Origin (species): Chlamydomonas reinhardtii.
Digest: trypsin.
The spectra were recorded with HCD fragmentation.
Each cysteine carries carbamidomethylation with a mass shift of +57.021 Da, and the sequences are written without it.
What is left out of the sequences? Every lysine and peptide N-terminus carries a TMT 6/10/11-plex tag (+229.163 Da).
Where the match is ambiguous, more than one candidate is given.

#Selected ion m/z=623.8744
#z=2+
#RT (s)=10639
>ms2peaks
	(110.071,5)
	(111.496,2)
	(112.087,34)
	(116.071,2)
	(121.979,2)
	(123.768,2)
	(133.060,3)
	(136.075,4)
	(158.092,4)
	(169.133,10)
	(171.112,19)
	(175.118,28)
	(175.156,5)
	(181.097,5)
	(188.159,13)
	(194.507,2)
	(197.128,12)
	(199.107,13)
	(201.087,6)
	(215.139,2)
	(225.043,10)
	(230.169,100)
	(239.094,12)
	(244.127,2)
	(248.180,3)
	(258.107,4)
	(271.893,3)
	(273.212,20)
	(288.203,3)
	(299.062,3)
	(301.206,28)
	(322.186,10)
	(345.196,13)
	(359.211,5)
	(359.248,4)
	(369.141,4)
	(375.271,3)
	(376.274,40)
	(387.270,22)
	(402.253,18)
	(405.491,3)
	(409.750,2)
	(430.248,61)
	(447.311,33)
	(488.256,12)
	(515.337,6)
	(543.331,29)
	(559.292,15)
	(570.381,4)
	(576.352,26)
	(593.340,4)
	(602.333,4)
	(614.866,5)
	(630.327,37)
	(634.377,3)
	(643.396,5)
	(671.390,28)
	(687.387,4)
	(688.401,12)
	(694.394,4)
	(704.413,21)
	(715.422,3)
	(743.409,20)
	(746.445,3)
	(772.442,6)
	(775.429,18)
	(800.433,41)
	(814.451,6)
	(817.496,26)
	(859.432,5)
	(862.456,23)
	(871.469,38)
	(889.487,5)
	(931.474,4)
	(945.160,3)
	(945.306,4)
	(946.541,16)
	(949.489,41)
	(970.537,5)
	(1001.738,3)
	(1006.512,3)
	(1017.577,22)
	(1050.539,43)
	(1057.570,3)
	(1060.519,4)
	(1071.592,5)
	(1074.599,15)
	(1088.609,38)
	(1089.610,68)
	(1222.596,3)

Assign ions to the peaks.
376.274: y1 +K | 447.311: y2 +A | 576.352: y3 +E | 704.413: y4 +Q | 817.496: y5 +L | 946.541: y6 +E | 301.206: b1 +A | 430.248: b2 +E | 543.331: b3 +L | 671.390: b4 +Q | 800.433: b5 +E | 871.469: b6 +A | 359.248: y1-NH3 | 687.387: y4-NH3 | 273.212: a1 | 402.253: a2 | 515.337: a3 | 643.396: a4 | 772.442: a5 | 614.866: precursor-H2O²⁺ | 230.169: cleaved tag

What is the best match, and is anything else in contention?
1. AELQEAK (confidence 99%)

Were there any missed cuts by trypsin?
There are none.